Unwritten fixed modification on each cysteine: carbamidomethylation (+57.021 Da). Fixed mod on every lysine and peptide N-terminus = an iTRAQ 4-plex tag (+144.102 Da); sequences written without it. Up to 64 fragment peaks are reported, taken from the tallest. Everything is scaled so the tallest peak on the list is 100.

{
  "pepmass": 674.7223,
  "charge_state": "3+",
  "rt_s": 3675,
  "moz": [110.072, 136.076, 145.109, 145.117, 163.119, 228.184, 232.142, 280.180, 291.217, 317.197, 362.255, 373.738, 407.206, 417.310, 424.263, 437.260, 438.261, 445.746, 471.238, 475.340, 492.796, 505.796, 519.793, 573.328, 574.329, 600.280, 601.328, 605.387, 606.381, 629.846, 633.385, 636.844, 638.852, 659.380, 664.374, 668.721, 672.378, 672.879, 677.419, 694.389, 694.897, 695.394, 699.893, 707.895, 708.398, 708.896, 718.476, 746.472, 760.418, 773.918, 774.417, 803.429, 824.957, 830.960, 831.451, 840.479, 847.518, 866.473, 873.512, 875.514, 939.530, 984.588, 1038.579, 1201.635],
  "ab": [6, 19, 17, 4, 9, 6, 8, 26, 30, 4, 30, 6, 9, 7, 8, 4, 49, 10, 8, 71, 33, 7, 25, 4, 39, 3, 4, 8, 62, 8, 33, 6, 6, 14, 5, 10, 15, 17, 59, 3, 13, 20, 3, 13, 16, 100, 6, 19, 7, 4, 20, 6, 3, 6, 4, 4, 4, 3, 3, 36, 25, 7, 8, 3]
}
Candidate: KELSENINAVTLMK - 55% or KESLENINAVTLMK - 5% or something unlisted - 40%
The peaks leave doubt about the order of one residue pair.
Peak assignments under the best match: cleaved tag (145.109), y1 (291.217), b4(2+) (373.738), b1 (417.310), b5(2+) (438.261), y9(2+) (574.329), y10-H2O(2+) (629.846), y10(2+) (638.852), parent-H2O(3+) (668.721), a4 (718.476), b4 (746.472), y13(2+) (803.429), a5 (847.518), b13(2+) (866.473), b5 (875.514)

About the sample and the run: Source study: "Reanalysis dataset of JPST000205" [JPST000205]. The biological source of the sample is Homo sapiens. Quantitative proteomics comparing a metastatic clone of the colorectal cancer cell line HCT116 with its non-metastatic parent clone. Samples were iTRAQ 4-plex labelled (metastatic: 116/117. Conditions of this sample: strain: HCT116; material: cells; health: colorectal cancer; itraq mix: metastatic clone (116, 117) vs non-metastatic parent clone (114, 115). For digestion, trypsin was used. Tandem mass spectra were obtained on LTQ Orbitrap Velos.